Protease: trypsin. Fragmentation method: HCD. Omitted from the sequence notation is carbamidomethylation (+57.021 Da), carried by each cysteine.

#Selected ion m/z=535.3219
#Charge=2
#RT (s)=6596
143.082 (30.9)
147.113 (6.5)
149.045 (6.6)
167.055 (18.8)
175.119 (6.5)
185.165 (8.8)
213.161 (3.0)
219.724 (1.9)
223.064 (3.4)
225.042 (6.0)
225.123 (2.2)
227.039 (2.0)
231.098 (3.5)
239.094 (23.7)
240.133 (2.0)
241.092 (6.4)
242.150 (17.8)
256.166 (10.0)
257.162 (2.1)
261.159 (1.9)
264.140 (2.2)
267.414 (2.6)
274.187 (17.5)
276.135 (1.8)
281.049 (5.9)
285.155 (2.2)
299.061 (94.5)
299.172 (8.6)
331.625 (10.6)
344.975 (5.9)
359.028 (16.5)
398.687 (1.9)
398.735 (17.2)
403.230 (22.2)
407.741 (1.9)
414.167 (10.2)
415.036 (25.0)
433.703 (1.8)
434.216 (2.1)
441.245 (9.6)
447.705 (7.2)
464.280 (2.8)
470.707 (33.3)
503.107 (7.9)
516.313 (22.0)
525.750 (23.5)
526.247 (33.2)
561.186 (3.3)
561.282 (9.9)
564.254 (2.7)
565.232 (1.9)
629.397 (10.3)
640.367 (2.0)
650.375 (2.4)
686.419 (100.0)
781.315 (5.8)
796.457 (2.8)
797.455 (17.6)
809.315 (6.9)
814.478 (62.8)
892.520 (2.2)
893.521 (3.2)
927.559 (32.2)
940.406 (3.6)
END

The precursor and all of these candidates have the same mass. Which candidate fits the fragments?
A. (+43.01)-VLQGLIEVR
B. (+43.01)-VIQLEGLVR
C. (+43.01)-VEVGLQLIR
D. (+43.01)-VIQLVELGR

Answer A: (+43.01)-VLQGLIEVR. Matched b and y ions stand at 14 for A, 10 for B, 4 for C and 8 for D.

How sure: 0.99
Peaks accounted for: 686.419 [y6+], 814.478 [y7+], 927.559 [y8+], 143.082 [b1+], 403.230 [y3+], 516.313 [y4+], 242.150 [LQ internal], 797.455 [y7-NH3+], 274.187 [y2+], 398.735 [y7-H2O++], 629.397 [y5+], 256.166 [b2+], 441.245 [b4+], 299.172 [LQG internal], 175.119 [y1+], 464.280 [y8++], 796.457 [b7+], 257.162 [y2-NH3+], 407.741 [y7++]